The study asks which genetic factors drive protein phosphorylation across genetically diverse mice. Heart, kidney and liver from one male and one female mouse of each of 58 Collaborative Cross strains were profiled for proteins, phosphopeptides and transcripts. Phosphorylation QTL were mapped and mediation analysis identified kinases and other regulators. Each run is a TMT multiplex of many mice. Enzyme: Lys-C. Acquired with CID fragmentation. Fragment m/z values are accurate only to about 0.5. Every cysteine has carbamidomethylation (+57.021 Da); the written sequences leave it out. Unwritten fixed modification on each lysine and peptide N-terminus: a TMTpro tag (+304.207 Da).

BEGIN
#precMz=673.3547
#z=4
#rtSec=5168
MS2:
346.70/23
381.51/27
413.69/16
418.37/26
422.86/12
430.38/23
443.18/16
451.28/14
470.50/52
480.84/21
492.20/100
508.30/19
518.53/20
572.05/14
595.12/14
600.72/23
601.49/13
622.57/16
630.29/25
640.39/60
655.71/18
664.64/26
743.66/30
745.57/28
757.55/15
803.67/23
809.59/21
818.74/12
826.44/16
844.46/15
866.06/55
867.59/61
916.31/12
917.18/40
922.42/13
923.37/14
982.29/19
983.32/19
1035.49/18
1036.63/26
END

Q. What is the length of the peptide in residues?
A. Length: 19 residues.

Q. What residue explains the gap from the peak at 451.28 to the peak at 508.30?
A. Peak-to-peak difference 57.02; matches glycine (G), residue mass 57.02.

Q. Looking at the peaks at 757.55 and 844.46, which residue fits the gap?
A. The two peaks differ by 86.91; this matches serine (S), residue mass 87.03.

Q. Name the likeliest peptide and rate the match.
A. IPEISIQDMTAQVTS[+79.9663]PSGK [fairly high, 95%]

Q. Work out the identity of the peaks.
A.
451.28  y1
508.30  y2
346.70  y4²⁺
430.38  y5²⁺
480.84  y6²⁺
630.29  y9²⁺
803.67  y12²⁺
867.59  y13²⁺
418.37  b1
757.55  b4
844.46  b5
866.06  b13²⁺
826.44  b5-H2O
743.66  b11-H2O²⁺